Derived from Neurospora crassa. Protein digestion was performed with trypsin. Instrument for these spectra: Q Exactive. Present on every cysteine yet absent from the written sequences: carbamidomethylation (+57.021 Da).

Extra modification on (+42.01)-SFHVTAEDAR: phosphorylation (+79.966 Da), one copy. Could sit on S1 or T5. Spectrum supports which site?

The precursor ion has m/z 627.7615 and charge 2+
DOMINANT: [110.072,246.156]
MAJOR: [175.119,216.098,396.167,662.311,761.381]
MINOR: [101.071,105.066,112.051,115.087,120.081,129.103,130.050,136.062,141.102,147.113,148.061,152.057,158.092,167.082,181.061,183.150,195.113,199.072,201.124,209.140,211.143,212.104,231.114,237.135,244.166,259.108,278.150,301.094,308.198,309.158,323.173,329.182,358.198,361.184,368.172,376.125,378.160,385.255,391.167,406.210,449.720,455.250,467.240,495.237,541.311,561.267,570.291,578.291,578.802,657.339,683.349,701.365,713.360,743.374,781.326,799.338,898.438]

Ion(s) y6 at 662.311, y7 at 761.381 and y8 at 898.438: match for S1, no match for T5. It is on S1, making the peptide (+42.01)-S(+79.97)FHVTAEDAR.

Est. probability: 99%
Marked peaks: 110.072 is immonium H, 120.081 is immonium F, 158.092 is y1-NH3, 175.119 is y1, 201.124 is internal VT, 209.140 is internal HV-CO, 237.135 is internal HV, 246.156 is y2, 259.108 is b2-H3PO4, 361.184 is y3, 396.167 is b3-H3PO4, 449.720 is y8++, 495.237 is b4-H3PO4, 561.267 is y5, 662.311 is y6, 743.374 is y7-H2O, 761.381 is y7, 898.438 is y8